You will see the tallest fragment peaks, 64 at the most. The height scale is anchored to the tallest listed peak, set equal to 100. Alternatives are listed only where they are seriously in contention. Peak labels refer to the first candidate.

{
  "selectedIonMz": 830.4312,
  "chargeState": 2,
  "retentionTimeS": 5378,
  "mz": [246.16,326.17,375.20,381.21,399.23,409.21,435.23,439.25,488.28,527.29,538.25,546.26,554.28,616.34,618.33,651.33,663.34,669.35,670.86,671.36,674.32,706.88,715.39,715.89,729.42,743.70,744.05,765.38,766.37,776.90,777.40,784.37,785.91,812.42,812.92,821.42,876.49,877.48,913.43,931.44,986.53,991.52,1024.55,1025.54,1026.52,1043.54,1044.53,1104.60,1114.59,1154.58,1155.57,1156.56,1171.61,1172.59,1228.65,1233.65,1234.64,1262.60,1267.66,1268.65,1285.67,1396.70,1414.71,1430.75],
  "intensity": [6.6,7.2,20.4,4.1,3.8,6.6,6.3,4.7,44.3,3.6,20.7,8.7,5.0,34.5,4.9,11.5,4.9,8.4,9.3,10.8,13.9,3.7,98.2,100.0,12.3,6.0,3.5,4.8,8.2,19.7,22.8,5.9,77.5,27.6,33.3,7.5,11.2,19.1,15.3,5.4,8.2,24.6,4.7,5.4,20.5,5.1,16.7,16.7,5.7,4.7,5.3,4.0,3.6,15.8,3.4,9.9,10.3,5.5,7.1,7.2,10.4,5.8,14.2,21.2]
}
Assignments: y2 at 246.16; y3 at 375.20; y4 at 488.28; y5 at 616.34; y6 at 729.42; y7 at 876.49; y8 at 991.52; y9 at 1104.60; y10 at 1233.65; y12^2+ at 715.39; b6 at 669.35; b7 at 784.37; b8 at 931.44; b9 at 1044.53; b10 at 1172.59; b11 at 1285.67; b12 at 1414.71; b13^2+ at 785.91; y12-NH3^2+ at 706.88; b4-H2O at 409.21; b5-H2O at 538.25; b6-H2O at 651.33; b7-H2O at 766.37; b8-H2O at 913.43; b9-H2O at 1026.52; b10-H2O at 1154.58; b11-H2O at 1267.66; b12-H2O at 1396.70; b13-H2O^2+ at 776.90; b13-NH3^2+ at 777.40; prec-H2O^2+ at 821.42; internal PVE at 326.17; internal IER at 399.23; internal PVEL at 439.25; internal PVELD at 554.28; y12^2+ isotope at 715.89; b10-H2O isotope at 1155.57; b11-H2O isotope at 1268.65
Top hit: Q[Deamidated]TPVELDFLQIERA
Certainty: 0.70
Runners-up: -
Observed mass: 1658.848 Da

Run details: Proteins were digested with trypsin. Instrument: LTQ Orbitrap Velos (fragmentation by CID).